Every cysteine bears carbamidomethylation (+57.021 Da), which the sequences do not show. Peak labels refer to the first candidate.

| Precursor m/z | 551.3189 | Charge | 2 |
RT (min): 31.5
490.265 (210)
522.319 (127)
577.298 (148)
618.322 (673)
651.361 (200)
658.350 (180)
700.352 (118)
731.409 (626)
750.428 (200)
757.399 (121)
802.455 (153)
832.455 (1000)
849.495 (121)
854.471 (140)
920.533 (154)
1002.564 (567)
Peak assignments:
490.265 y4
618.322 y5
731.409 y6
832.455 y7
1002.564 y9
Top candidate: VGLTIQESVR 99%
Formula: C47H84N14O16
Theoretical neutral mass: 1100.6190 Da
Bond coverage: 5 of 9
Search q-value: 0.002

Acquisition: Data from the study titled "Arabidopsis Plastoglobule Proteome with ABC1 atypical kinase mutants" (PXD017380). The sample material stems from Arabidopsis thaliana. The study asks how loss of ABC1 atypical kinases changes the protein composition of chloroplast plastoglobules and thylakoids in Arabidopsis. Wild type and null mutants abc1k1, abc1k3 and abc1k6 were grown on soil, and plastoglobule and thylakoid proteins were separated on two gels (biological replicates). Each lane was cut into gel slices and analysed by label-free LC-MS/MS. Sample conditions: strain: Col-0; time: 2.5 weeks growth; medium: soil, 16 hour photoperiod. Peptides were generated by digestion with trypsin. These spectra were measured on Q Exactive.